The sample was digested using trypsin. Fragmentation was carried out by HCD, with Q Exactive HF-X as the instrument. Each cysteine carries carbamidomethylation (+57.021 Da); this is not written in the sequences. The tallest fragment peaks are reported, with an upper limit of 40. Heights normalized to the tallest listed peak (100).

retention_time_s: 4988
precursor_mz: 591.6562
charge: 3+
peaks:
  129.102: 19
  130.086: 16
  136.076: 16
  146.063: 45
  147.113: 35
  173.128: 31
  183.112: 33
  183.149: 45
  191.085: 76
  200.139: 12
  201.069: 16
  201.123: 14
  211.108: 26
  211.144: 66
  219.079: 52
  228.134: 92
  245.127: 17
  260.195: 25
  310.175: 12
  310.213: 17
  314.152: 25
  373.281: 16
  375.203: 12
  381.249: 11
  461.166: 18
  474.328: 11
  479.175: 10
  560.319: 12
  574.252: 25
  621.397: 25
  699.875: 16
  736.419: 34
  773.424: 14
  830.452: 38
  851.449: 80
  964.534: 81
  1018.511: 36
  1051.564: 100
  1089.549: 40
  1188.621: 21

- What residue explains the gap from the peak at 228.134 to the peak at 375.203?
  The spacing comes out at 147.069. That corresponds to phenylalanine (F), residue mass 147.068.

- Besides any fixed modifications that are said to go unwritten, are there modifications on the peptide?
  No.

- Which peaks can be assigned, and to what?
  147.113 = y1 | 310.175 = y2 | 560.319 = y4 | 773.424 = y7 | 830.452 = y8 | 1018.511 = y10 | 1089.549 = y11 | 1188.621 = y12 | 699.875 = y14^2 | 228.134 = b2 | 375.203 = b3 | 129.102 = y1-H2O | 130.086 = y1-NH3 | 211.108 = b2-NH3 | 200.139 = a2 | 310.213 = int. PLV | 381.249 = int. PLVA | 136.076 = Y immonium

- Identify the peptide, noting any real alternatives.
  LNFPLVAGMGGGVHIYK (99%)

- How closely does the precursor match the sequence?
  m/z (calc) = 591.6554; error = +1.4 ppm.